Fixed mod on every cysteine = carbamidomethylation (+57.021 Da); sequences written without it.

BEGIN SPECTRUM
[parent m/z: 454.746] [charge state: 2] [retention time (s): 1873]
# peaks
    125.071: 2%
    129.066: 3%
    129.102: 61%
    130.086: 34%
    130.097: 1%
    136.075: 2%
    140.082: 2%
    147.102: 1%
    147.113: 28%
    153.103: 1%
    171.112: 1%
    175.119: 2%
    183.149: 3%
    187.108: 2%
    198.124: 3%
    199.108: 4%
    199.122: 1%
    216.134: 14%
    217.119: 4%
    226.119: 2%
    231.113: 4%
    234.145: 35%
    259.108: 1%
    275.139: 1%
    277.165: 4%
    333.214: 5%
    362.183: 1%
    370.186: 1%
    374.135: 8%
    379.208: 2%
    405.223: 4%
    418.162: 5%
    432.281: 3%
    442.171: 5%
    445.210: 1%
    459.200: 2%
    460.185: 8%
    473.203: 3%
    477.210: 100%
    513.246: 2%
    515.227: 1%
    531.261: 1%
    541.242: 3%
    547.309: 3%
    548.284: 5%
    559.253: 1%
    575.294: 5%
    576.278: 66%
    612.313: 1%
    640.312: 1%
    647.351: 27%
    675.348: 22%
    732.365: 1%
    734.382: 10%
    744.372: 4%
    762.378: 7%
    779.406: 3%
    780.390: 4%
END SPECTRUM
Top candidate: (ac)-RYDVVSK, probability 90%
Mods: acetylation on the N-terminus; Formula: C40H65N11O13; Monoisotopic mass: 907.4763 Da; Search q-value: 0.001; Protein: Cytoplasmic filament protein A (cfpA, Q73PF7); Neutral mass: 907.477 Da; Order not fixed by the main ion series: none
Fragment assignments: y1-18 at 129.10, y1-17 at 130.09, imm Y at 136.08, y1 at 147.11, int. VS at 187.11, b1 at 199.12, y2-18 at 216.13, y2-17 at 217.12, y2 at 234.15, y3 at 333.21, b2 at 362.18, y4 at 432.28, b3-18 at 459.20, b3-17 at 460.19, b3 at 477.21, y5 at 547.31, a4 at 548.28, b4-17 at 559.25, b4 at 576.28, a5 at 647.35, b5 at 675.35, a6 at 734.38, b6-18 at 744.37, b6 at 762.38

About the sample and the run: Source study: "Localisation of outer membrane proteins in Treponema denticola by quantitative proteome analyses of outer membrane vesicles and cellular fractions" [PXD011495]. Origin (species): Treponema denticola ATCC 35405. Label-free proteomics of Treponema denticola outer membrane vesicles and cellular fractions to localise outer membrane proteins and lipoproteins. Whole cell samples are compared with other fractions across replicates. Sample details: strain: ATCC 35405. Protease used: trypsin. Peptides were fragmented with HCD and the spectra were recorded on Q Exactive.